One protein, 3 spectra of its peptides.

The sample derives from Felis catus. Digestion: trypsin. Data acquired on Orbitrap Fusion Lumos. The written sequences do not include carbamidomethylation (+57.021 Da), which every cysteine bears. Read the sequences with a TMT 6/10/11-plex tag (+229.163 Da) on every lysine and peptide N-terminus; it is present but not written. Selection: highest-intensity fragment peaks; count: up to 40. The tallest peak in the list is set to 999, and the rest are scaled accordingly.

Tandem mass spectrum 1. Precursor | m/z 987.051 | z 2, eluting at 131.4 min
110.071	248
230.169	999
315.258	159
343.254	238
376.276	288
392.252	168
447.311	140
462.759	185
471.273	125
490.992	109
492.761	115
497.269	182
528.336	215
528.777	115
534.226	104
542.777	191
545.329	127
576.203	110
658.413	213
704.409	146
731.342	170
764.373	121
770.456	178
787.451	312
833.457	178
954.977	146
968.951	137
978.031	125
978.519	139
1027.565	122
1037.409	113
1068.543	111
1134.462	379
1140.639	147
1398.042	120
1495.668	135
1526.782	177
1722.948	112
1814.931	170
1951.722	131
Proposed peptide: IGQLEEQLEQEAK
Confidence: 0.99
Annotation:
110.071	248	unassigned
230.169	999	whole tag
315.258	159	a1
343.254	238	b1
376.276	288	y1
392.252	168	unassigned
447.311	140	y2
462.759	185	unassigned
471.273	125	unassigned
490.992	109	unassigned
492.761	115	unassigned
497.269	182	unassigned
528.336	215	b3
528.777	115	unassigned
534.226	104	unassigned
542.777	191	unassigned
545.329	127	unassigned
576.203	110	unassigned
658.413	213	unassigned
704.409	146	y4
731.342	170	unassigned
764.373	121	unassigned
770.456	178	b5
787.451	312	unassigned
833.457	178	y5
954.977	146	unassigned
968.951	137	unassigned
978.031	125	precursor-H2O²⁺
978.519	139	precursor-NH3²⁺
1027.565	122	b7
1037.409	113	unassigned
1068.543	111	unassigned
1134.462	379	unassigned
1140.639	147	b8
1398.042	120	unassigned
1495.668	135	unassigned
1526.782	177	b11
1722.948	112	unassigned
1814.931	170	unassigned
1951.722	131	unassigned

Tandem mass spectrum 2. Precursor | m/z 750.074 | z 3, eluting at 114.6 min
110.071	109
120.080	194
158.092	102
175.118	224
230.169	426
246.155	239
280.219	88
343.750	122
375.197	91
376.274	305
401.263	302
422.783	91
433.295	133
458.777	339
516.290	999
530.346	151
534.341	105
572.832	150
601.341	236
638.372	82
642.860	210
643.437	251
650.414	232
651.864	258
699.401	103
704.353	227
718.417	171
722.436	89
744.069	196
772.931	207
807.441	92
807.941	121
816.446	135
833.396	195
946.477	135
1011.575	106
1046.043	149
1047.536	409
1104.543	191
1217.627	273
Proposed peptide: KVDDDLGTIESLEEAR
Confidence: 0.99
Annotation:
110.071	109	unassigned
120.080	194	unassigned
158.092	102	y1-NH3
175.118	224	y1
230.169	426	whole tag
246.155	239	y2
280.219	88	unassigned
343.750	122	b2²⁺
375.197	91	y3
376.274	305	unassigned
401.263	302	b3²⁺
422.783	91	unassigned
433.295	133	unassigned
458.777	339	b4²⁺
516.290	999	b5²⁺
530.346	151	unassigned
534.341	105	unassigned
572.832	150	b6²⁺
601.341	236	b7²⁺
638.372	82	unassigned
642.860	210	b8-H2O²⁺
643.437	251	unassigned
650.414	232	unassigned
651.864	258	b8²⁺
699.401	103	b9-H2O²⁺
704.353	227	y6
718.417	171	unassigned
722.436	89	unassigned
744.069	196	precursor-H2O³⁺
772.931	207	b10²⁺
807.441	92	b11-H2O²⁺
807.941	121	b11-H2O²⁺ M+1
816.446	135	b11²⁺
833.396	195	y7
946.477	135	y8
1011.575	106	unassigned
1046.043	149	unassigned
1047.536	409	y9
1104.543	191	y10
1217.627	273	y11

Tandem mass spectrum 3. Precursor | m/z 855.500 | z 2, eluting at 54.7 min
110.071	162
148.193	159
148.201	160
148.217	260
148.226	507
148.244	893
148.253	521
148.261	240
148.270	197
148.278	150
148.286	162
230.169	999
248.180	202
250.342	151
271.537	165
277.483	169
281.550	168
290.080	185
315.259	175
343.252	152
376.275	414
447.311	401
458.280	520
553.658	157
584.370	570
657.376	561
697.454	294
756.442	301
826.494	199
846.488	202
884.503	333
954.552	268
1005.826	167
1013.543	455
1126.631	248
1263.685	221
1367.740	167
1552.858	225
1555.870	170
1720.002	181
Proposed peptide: LDAQVQELHAK
Confidence: 0.99
Annotation:
110.071	162	H immonium
148.193	159	unassigned
148.201	160	unassigned
148.217	260	unassigned
148.226	507	unassigned
148.244	893	unassigned
148.253	521	unassigned
148.261	240	unassigned
148.270	197	unassigned
148.278	150	unassigned
148.286	162	unassigned
230.169	999	whole tag
248.180	202	unassigned
250.342	151	unassigned
271.537	165	unassigned
277.483	169	unassigned
281.550	168	unassigned
290.080	185	unassigned
315.259	175	a1
343.252	152	b1
376.275	414	y1
447.311	401	y2
458.280	520	b2
553.658	157	unassigned
584.370	570	y3
657.376	561	b4
697.454	294	y4
756.442	301	b5
826.494	199	y5
846.488	202	precursor-H2O²⁺
884.503	333	b6
954.552	268	y6
1005.826	167	unassigned
1013.543	455	b7
1126.631	248	b8
1263.685	221	b9
1367.740	167	y10
1552.858	225	unassigned
1555.870	170	unassigned
1720.002	181	unassigned

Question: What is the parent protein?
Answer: Myosin heavy chain 10 (MYH10, A0ABI7Z1Y0).